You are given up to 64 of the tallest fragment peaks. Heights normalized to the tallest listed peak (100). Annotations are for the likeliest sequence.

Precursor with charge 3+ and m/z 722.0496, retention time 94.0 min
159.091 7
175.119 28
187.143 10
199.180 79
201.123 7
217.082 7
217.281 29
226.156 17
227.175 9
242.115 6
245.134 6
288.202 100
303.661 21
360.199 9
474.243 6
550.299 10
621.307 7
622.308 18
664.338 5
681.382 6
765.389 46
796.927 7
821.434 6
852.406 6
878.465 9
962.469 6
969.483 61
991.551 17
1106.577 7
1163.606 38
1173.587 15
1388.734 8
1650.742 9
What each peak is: y1 (175.12); a2 (199.18); internal IS (201.12); internal SE (217.08); internal PK (226.16); b2 (227.18); y2 (288.20); y4 (550.30); y5 (664.34); y6 (765.39); y14++ (796.93); y7 (878.47); y17++ (969.48); y8 (991.55); y9 (1106.58); y10 (1163.61); b11 (1173.59); y12 (1388.73)
First choice: LISEEFGPKGDLITNFDIR
Estimated probability: 0.99
Other candidates: nothing close
PTMs: none | Elemental formula: C98H154N24O31 | Mass error: +2.7 ppm | Matched intensity: 76% | Taxon: Streptococcus mutans | Stretches of unproven order: S3-E5, F6-G7, P8-K9, F16-D17

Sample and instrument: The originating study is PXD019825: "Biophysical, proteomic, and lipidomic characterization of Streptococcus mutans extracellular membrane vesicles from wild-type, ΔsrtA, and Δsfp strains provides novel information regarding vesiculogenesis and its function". Sample: Streptococcus mutans serotype C. Sample details: material: cytoplasmic membrane; medium: Terleckyj defined medium; genotype: wild type. Proteolysis: trypsin. Instrument for these spectra: Q Exactive HF.